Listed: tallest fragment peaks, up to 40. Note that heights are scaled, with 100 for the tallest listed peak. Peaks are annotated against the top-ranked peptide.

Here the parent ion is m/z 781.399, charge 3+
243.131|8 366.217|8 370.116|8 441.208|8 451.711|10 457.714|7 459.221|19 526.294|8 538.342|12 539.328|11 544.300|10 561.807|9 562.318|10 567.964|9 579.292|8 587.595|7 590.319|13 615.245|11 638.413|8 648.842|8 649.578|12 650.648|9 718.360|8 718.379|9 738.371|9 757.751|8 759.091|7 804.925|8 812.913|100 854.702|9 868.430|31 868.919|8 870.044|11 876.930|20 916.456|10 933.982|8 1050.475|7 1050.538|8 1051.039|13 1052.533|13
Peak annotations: 812.913 (y13²⁺), 868.430 (y14-NH3²⁺), 876.930 (y14²⁺), 459.221 (b4-H2O), 590.319 (b5), 1051.039 (y17²⁺+i), 538.342 (y4), 562.318 (a5), 718.379 (b6), 243.131 (b2), 1050.538 (y17²⁺)
Likeliest peptide: ELSFLQPC[Carbamidomethyl]TQQMLEVHLLR [60%]
Measured neutral mass: 2341.175 Da

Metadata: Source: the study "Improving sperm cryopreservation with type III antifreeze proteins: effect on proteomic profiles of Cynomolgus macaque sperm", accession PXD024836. Conditions of this sample: organism: Macaca fascicularis; material: sperm. Protein digestion was performed with trypsin. Acquisition instrument: timsTOF Pro.